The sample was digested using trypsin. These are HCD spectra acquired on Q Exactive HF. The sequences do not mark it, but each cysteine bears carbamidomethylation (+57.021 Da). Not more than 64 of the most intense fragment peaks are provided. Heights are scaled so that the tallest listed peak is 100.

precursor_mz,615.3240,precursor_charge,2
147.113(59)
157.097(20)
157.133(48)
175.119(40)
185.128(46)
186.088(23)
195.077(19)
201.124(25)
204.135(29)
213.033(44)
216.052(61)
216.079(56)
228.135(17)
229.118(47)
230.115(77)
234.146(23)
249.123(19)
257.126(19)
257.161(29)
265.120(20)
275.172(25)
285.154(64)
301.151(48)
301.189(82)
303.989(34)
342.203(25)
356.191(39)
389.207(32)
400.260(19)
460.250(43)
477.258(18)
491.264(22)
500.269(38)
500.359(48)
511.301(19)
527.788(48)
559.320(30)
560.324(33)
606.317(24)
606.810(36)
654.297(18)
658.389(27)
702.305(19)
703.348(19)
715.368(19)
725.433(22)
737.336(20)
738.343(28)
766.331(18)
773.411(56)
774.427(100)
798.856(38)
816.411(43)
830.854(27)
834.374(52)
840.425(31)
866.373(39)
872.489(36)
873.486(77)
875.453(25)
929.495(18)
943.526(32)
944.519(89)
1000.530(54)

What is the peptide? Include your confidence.
TQALTEADVPGK (very strong)

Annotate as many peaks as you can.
{"147.11": "y1", "204.14": "y2", "301.19": "y3", "400.26": "y4", "816.41": "y8", "929.50": "y9", "1000.53": "y10", "230.12": "b2", "301.15": "b3", "715.37": "b7", "285.15": "y6-NH3²⁺", "606.32": "precursor-H2O²⁺", "606.81": "precursor-NH3²⁺"}